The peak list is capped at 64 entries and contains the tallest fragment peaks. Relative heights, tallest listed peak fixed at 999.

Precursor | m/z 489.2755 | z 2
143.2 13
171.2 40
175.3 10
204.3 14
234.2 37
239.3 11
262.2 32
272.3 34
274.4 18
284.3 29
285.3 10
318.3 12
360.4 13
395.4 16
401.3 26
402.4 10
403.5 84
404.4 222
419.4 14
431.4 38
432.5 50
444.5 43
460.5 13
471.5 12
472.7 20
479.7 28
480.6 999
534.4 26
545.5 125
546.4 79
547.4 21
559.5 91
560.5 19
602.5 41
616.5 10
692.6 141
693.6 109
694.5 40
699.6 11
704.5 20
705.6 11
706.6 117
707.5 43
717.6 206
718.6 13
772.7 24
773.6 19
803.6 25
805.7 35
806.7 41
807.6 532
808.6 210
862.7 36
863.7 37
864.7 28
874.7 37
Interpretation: AVTFDGLVR, almost certain, 99%
PTMs: none | Error: +2.3 ppm | Intensity explained: 63% | Cleavages seen: 6 of 8 | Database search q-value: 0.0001 | Order taken from the database: A1-V2, G6-L7
Peak annotations: 480.6 prec-H2O++ | 807.6 y7+ | 404.4 y7++ | 808.6 y7+ isotope | 706.6 y6+ | 559.5 y5+ | 707.5 y6+ isotope | 444.5 y4+ | 171.2 b2+ | 272.3 b3+ | 534.4 b5+ | 401.3 b4-H2O+ | 803.6 b8+ | 704.5 b7+ | 560.5 y5+ isotope | 274.4 y2+ | 419.4 b4+ | 705.6 b7+ isotope | 175.3 y1+

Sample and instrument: This sample is of Selaginella moellendorffii origin. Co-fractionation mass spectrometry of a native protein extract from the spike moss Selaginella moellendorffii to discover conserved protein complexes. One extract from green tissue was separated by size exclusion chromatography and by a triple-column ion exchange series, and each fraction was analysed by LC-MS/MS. Experimental condition: run type: fraction series; material: green tissue; extract: native protein extract, size exclusion chromatography; fraction: SEC fraction 26. Proteins were cut into peptides with trypsin. The experiment used Orbitrap Fusion Lumos as its mass spectrometer. Low-resolution MS/MS; allow 0.5 m/z on fragment masses.